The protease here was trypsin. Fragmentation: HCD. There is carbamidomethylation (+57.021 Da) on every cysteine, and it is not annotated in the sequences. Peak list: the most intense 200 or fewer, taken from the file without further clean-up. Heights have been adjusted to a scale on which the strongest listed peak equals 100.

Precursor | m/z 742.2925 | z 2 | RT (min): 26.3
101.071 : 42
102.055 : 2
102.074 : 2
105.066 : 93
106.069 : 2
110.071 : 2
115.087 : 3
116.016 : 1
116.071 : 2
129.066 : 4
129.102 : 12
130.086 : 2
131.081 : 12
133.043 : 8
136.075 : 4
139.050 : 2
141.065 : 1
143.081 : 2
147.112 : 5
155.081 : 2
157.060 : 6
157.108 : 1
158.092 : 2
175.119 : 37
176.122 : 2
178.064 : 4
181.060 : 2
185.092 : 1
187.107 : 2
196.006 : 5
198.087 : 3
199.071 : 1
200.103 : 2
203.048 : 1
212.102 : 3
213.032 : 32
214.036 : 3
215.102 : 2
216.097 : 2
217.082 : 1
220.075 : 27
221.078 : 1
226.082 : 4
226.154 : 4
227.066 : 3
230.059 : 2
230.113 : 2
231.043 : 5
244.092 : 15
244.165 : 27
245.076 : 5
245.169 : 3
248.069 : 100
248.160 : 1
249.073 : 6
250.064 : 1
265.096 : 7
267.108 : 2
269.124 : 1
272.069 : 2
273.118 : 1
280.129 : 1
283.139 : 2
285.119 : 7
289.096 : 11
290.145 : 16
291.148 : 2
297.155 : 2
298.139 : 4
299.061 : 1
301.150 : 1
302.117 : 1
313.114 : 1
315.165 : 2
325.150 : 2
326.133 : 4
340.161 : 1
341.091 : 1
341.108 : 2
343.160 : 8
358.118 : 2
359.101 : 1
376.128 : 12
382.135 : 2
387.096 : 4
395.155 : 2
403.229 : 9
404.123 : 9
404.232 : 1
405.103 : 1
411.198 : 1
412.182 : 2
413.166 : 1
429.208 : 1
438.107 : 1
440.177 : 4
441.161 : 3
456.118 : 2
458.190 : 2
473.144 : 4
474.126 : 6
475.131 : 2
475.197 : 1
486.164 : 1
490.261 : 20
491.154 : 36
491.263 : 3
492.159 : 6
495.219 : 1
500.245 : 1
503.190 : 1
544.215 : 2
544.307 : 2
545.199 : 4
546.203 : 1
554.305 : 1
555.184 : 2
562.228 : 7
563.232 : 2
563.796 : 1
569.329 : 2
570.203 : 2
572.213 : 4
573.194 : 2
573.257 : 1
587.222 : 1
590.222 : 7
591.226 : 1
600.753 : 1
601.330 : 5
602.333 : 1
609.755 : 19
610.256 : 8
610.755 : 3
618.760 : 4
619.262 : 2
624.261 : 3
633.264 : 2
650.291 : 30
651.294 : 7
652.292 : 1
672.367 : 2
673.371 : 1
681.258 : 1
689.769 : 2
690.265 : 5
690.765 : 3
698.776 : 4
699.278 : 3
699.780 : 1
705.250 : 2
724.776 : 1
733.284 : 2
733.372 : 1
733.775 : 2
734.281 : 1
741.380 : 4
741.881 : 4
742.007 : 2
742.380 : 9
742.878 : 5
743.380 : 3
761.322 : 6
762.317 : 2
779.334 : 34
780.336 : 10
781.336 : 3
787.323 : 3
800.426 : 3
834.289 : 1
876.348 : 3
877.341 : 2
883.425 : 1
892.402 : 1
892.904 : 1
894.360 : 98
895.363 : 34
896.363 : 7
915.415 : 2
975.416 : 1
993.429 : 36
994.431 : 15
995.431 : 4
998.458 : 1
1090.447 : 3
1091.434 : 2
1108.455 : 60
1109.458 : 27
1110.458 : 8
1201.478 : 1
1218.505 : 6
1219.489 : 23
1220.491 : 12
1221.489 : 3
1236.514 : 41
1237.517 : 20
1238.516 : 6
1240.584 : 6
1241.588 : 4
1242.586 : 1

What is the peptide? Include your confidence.
SCQDVDECSLDR
Confidence: firm, 99%

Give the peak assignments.
175.119 (y(1)) | 290.145 (y(2)) | 403.229 (y(3)) | 490.261 (y(4)) | 650.291 (y(5)) | 779.334 (y(6)) | 894.360 (y(7)) | 993.429 (y(8)) | 1108.455 (y(9)) | 1236.514 (y(10)) | 618.760 (y(10) 2+) | 698.776 (y(11) 2+) | 248.069 (b(2)) | 376.128 (b(3)) | 491.154 (b(4)) | 590.222 (b(5)) | 705.250 (b(6)) | 834.289 (b(7)) | 157.108 (y(1)-H2O) | 158.092 (y(1)-NH3) | 273.118 (y(2)-NH3) | 633.264 (y(5)-NH3) | 761.322 (y(6)-H2O) | 876.348 (y(7)-H2O) | 975.416 (y(8)-H2O) | 1090.447 (y(9)-H2O) | 1091.434 (y(9)-NH3) | 1218.505 (y(10)-H2O) | 1219.489 (y(10)-NH3) | 609.755 (y(10)-H2O 2+) | 689.769 (y(11)-H2O 2+) | 690.265 (y(11)-NH3 2+) | 230.059 (b(2)-H2O) | 358.118 (b(3)-H2O) | 359.101 (b(3)-NH3) | 473.144 (b(4)-H2O) | 474.126 (b(4)-NH3) | 572.213 (b(5)-H2O) | 573.194 (b(5)-NH3) | 220.075 (a(2)) | 562.228 (a(5)) | 733.284 (p-H2O 2+) | 733.775 (p-NH3 2+) | 187.107 (DV-CO internal) | 215.102 (DV internal) | 216.097 (QD-CO internal) | 217.082 (DE-CO internal) | 227.066 (DE-H2O internal) | 244.092 (QD internal) | 245.076 (DE internal) | 289.096 (CQ internal) | 343.160 (QDV internal) | 404.123 (CQD internal) | 458.190 (QDVD internal) | 503.190 (CQDV internal) | 101.071 (Q immonium) | 102.055 (E immonium) | 133.043 (C(cam) immonium) | 102.074 (Q immonium isotope) | 176.122 (y(1) isotope) | 221.078 (a(2) isotope) | 249.073 (b(2) isotope) | 291.148 (y(2) isotope) | 404.232 (y(3) isotope) | 475.131 (b(4)-NH3 isotope) | 491.263 (y(4) isotope) | 492.159 (b(4) isotope) | 563.232 (a(5) isotope) | 591.226 (b(5) isotope) | 610.256 (y(10)-H2O 2+ isotope) | 610.755 (y(10)-H2O 2+ 2nd isotope) | 619.262 (y(10) 2+ isotope) | 651.294 (y(5) isotope) | 652.292 (y(5) 2nd isotope) | 690.765 (y(11)-NH3 2+ isotope) | 699.278 (y(11) 2+ isotope) | 699.780 (y(11) 2+ 2nd isotope) | 734.281 (p-NH3 2+ isotope) | 780.336 (y(6) isotope) | 781.336 (y(6) 2nd isotope) | 895.363 (y(7) isotope) | 896.363 (y(7) 2nd isotope) | 994.431 (y(8) isotope) | 995.431 (y(8) 2nd isotope) | 1109.458 (y(9) isotope) | 1110.458 (y(9) 2nd isotope) | 1220.491 (y(10)-NH3 isotope) | 1221.489 (y(10)-NH3 2nd isotope) | 1237.517 (y(10) isotope) | 1238.516 (y(10) 2nd isotope)

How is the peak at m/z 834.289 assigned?
The annotation at m/z 834.289 is b(7), which stands for the first 7 residues (SCQDVDE), charge 1+.

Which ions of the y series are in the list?
y1, y2, y3, y4, y5, y6, y7, y8, y9, y10 and y11.

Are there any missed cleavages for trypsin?
Missed sites: 0.

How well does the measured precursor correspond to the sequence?
With a calculated m/z of 742.2930, the error comes to -0.7 ppm.